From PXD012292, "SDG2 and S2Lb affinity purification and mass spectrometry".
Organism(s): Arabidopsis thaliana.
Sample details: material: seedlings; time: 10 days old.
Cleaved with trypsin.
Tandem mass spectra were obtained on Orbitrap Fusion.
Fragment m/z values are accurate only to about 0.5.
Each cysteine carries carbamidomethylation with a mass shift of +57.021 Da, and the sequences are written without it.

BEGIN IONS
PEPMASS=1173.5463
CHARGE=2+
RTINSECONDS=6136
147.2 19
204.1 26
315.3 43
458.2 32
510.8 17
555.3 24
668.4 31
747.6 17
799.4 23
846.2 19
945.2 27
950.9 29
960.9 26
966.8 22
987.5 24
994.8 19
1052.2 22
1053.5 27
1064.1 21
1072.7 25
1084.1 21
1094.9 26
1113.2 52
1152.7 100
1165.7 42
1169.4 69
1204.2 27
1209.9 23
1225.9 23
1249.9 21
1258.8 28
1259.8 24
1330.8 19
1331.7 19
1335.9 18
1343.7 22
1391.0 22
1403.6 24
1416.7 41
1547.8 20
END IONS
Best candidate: (+26)-M(ox)GINPIMMSAGELESGNAGEPAK (0.35)
Precursor neutral mass: 2345.078 Da
Assignments: 147.2 (y1 +K), 315.3 (y3 +PA), 1072.7 (y11), 1258.8 (y13 +GE), 1416.7 (y15 +SA), 1547.8 (y16 +M), 945.2 (y19^2 +PIM), 458.2 (b4), 555.3 (b5 +P), 668.4 (b6 +I), 799.4 (b7 +M), 1259.8 (y13 iso1)